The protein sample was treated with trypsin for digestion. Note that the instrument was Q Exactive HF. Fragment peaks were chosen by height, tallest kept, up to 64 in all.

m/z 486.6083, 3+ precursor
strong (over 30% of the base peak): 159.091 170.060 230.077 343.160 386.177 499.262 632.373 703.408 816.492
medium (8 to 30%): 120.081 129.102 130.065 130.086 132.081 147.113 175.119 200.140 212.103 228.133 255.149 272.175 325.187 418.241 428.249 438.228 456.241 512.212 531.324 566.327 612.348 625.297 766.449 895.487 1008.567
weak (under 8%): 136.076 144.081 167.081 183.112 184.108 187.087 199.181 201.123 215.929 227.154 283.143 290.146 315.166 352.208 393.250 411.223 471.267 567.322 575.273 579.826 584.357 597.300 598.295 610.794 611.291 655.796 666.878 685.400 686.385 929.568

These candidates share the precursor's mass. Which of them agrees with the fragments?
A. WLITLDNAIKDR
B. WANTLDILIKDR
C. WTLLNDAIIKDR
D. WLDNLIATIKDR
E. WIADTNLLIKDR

Selected: D, WLDNLIATIKDR.

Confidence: 0.99
Matched peaks: 703.41 = y6, 159.09 = immonium W, 816.49 = y7, 632.37 = y5, 343.16 = internal LDN, 175.12 = y1, 272.18 = a2, 418.24 = y3, 625.30 = b5-NH3, 512.21 = b4-NH3, 531.32 = y4, 456.24 = internal LDNL, 685.40 = y6-H2O, 352.21 = y6²⁺, 929.57 = y8, 579.83 = y10²⁺, 290.15 = y2, 686.39 = y6-NH3
Apparently also in the isolation window: RNDLIPNLLETVKGYAK [z=4] - 147.11 = y1, 386.18 = b3, 499.26 = b4, 566.33 = y5, 612.35 = b5, 766.45 = y7, 895.49 = y8, 1008.57 = y9